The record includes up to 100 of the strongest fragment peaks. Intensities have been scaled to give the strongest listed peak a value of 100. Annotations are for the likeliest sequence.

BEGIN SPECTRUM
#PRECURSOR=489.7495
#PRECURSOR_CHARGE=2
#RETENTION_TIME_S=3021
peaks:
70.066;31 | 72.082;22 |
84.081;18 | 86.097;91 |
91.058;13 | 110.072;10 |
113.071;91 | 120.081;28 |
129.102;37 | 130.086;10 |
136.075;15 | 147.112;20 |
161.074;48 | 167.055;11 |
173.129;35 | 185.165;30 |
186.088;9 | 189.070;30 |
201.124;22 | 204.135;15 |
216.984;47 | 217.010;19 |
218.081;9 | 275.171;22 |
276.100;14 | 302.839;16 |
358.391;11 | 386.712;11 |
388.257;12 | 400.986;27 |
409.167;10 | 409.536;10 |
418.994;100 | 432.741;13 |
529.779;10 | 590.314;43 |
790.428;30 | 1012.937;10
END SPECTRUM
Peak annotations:
imm. K-NH3: 84.081
imm. L/I: 86.097
y1-H2O: 129.102
y1-NH3: 130.086
y1: 147.112
a2: 161.074
b2: 189.070
y2: 204.135
y3: 275.171
b3: 276.100
y8-H2O++: 386.712
y4: 388.257
y6: 590.314
y8: 790.428
Potential peptides:
  GMSISDLAGK: 99%
Mods: none
Molecular formula: C40H71N11O15S
Monoisotopic mass: 977.4852 Da
Mass error: -0.7 ppm
Backbone bonds with an ion: 7 of 9
Protein match: MICOS complex subunit Mic60 (Immt, Q8CAQ8)
Position in protein: 385-394
Organism: Mus musculus
Order not shown by the fragments: G1-M2, S5-D6

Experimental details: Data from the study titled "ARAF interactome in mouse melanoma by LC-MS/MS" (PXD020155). Biological source: Mus musculus. Digested with trypsin. Fragmentation by HCD; spectra measured on Q Exactive HF-X.